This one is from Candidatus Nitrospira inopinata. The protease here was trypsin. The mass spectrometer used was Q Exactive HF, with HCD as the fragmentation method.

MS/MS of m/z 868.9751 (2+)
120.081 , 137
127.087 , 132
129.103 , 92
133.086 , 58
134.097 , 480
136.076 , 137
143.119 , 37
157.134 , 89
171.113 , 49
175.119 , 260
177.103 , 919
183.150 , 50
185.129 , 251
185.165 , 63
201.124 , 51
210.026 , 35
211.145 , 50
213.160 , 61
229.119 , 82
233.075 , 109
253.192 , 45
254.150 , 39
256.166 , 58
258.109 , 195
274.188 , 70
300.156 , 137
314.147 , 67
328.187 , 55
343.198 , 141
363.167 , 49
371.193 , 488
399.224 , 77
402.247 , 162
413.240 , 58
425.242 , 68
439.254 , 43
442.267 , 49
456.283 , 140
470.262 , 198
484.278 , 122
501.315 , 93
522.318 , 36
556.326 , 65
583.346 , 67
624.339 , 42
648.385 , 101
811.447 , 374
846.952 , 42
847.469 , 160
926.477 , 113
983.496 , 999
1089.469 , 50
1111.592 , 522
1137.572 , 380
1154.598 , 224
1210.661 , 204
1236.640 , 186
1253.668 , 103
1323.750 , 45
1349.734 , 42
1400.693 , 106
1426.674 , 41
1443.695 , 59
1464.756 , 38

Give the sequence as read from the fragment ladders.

For precursor m/z 868.9751 and charge 2+: neutral mass 1735.936 Da.

Here is the y series, read from the C-terminus and starting from water plus a proton (19.018):
y1 175.119: +156.101 = R
y2 274.188: +99.069 = V
y3 402.247: +128.059 = Q
y4 501.315: +99.068 = V
y5 648.385: +147.070 = F
y6 811.447: +163.062 = Y
y8 983.496: +172.049 = a mass that would fit D + G
y9 1154.598: +171.102 = K(+43.01)
y10 1253.668: +99.070 = V
From: last y ion; to: whole peptide (MH+); difference: 483.27 = a gap (residues unknown)

b series read N-terminus first; origin at a proton (1.007):
b2 185.129: +184.122 = a mass that would fit A + L/I
b3 256.166: +71.037 = A
b4 371.193: +115.027 = D
b5 484.278: +113.085 = L/I
b6 583.346: +99.068 = V

Sequence with mass gaps: [184.122 Da]ADLVK(carb)[172.049 Da]YFVQVR. Each L may be isoleucine.

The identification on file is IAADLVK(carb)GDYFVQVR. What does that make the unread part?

184.122: IA, 184.121 by calculation
172.049: GD, 172.048 by calculation
The peptide's calculated mass is 1735.926 Da.

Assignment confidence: probable, 90%
Matched peaks: 120.081 [imm. F], 136.076 [imm. Y], 157.134 [a(2)], 175.119 [y(1)], 185.129 [b(2)], 185.165 [internal LV-CO], 201.124 [internal DL-CO], 213.160 [internal LV], 229.119 [internal DL], 256.166 [b(3)], 258.109 [internal AAD], 274.188 [y(2)], 300.156 [internal ADL], 328.187 [internal DLV], 343.198 [a(4)], 371.193 [b(4)], 399.224 [internal ADLV], 402.247 [y(3)], 456.283 [a(5)], 484.278 [b(5)], 501.315 [y(4)], 583.346 [b(6)], 648.385 [y(5)], 811.447 [y(6)], 983.496 [y(8)], 1137.572 [y(9)-NH3], 1154.598 [y(9)], 1253.668 [y(10)], 1349.734 [y(11)-NH3], 1464.756 [y(12)-NH3]